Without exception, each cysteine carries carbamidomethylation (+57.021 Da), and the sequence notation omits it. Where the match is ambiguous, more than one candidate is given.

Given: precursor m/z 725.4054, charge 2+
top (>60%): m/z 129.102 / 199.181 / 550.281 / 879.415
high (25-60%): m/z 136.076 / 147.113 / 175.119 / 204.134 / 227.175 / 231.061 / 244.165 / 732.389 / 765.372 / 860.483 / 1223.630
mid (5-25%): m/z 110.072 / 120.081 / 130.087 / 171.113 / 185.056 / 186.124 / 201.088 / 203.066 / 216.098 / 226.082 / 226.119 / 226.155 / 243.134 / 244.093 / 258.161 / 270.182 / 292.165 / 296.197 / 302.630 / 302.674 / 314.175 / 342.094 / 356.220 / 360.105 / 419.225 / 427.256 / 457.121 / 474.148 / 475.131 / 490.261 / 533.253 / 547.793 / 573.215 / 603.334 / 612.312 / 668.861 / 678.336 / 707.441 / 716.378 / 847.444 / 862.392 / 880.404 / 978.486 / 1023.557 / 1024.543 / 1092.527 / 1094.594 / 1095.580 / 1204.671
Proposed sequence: LIEAYKELASQGK, 99%
Modified residues: none
Molecular formula: C65H108N16O21
Calculated mass: 1448.7875 Da
Mass error: +6.0 ppm
Bonds covered: 10 of 12
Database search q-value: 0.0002
Measured neutral mass: 1448.796 Da
Explained peaks: 129.102: y1-H2O | 130.087: y1-NH3 | 136.076: Y immonium | 147.113: y1 | 186.124: y2-H2O | 199.181: a2 | 204.134: y2 | 227.175: b2 | 356.220: b3 | 419.225: y4 | 427.256: b4 | 490.261: y5 | 547.793: y10++ | 612.312: y11++ | 668.861: y12++ | 732.389: y7 | 860.483: y8 | 1023.557: y9 | 1094.594: y10 | 1223.630: y11
Probable second peptide in the scan: DDENVNSQPFMR/2 at m/z 726.32, with 175.119: y1 | 231.061: b2 | 360.105: b3 | 474.148: b4 | 550.281: y4 | 573.215: b5 | 678.336: y5 | 765.372: y6 | 879.415: y7 | 978.486: y8 | 1092.527: y9

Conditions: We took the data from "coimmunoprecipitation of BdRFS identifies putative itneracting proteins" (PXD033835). Sample organism: Brachypodium distachyon. Sample details: material: leaf; health: healthy; extract: co-immunoprecipitation eluate, in-gel trypsin digest. The peptides come from proteins digested with trypsin. The spectra come from Q Exactive HF, and fragmentation was by HCD.